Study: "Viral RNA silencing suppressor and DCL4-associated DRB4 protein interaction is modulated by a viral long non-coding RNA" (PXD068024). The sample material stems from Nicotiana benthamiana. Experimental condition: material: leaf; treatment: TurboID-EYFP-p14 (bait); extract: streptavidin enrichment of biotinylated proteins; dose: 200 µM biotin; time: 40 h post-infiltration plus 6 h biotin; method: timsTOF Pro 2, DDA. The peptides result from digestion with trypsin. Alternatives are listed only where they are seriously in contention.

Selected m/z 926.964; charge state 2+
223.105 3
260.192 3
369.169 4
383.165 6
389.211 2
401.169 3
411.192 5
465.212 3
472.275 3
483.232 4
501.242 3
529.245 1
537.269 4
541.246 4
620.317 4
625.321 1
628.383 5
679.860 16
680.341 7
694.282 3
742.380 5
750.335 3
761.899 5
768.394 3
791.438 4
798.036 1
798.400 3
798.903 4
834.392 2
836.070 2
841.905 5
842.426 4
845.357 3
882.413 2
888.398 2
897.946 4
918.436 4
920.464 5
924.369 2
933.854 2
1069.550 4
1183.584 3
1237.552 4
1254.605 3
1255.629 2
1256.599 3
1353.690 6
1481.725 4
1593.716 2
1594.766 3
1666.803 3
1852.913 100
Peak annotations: 260.192 is y2+, 472.275 is y4+, 628.383 is y5+, 791.438 is y6+, 1183.584 is y9+, 1254.605 is y10+, 1353.690 is y11+, 1481.725 is y12+, 798.400 is y13++, 841.905 is y14++, 1593.716 is b14+, 918.436 is prec-NH3++, 1852.913 is prec+, 798.903 is y13++ isotope
Suggested sequence: AVSNQVADNYYRPDLK (confidence 0.99)
Molecular formula: C81H125N23O27 | Theoretical neutral mass: 1851.9115 Da | Cleavages seen: 10 of 15 | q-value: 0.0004 | Observed mass: 1851.913 Da | Residues whose order the peaks leave open: A1-V2, D8-Y10, P13-D14, L15-K16